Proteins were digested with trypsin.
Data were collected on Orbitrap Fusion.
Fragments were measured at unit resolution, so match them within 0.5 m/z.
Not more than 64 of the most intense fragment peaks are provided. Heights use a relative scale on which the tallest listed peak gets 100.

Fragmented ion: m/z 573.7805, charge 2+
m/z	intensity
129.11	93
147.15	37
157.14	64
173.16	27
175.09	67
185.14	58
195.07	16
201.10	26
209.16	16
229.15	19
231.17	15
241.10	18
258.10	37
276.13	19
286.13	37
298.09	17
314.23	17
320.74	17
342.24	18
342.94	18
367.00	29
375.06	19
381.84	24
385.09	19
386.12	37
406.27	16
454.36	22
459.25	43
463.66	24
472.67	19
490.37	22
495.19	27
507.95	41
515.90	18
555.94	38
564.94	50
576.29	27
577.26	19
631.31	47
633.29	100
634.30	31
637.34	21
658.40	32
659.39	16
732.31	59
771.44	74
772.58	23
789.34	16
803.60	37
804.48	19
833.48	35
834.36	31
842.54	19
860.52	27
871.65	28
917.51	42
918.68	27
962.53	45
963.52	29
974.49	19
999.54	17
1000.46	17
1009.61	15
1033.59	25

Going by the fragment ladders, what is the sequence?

For the precursor at m/z 573.7805 in charge state 2+, the neutral mass is 1145.546 Da.

Reading from the C-terminal end, the y series starts at water plus a proton (19.018):
y1 175.09: +156.07 = R
y3 459.25: +284.16 = a gap that fits F + H, or H + M(+15.99), or K/Q + R (order open)
y5 631.31: +172.06 = a gap that fits A + T, or D + G (order open)
y6 732.31: +101.00 = T
y7 833.48: +101.17 = T
y8 962.53: +129.05 = E
y9 1033.59: +71.06 = A
Step from the last y ion to MH+: 112.96 = L/I

For the b series, read from the N-terminus and start from a proton (1.007):
b2 185.14: +184.13 = a gap that fits A + L/I, or P + S (order open)
b3 314.23: +129.09 = E

Putting the steps together: LAETT[gap 172.06][gap 284.16]R. This is not a full sequence. Leu and Ile weigh the same, so both are written L.

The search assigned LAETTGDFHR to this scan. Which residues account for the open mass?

GD weighs 172.048, for the gap of 172.06.
FH weighs 284.127, for the gap of 284.16.
Whole peptide: calculated 1145.547 Da, measured 1145.546.

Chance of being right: 99%
Assigned peaks: y1 175.09 | y3 459.25 | y5 631.31 | y6 732.31 | y7 833.48 | y8 962.53 | y9 1033.59 | b2 185.14 | b3 314.23 | a3 286.13 | a2 or y1-18 157.14 | precursor-18^2 564.94 | y8 13C 963.52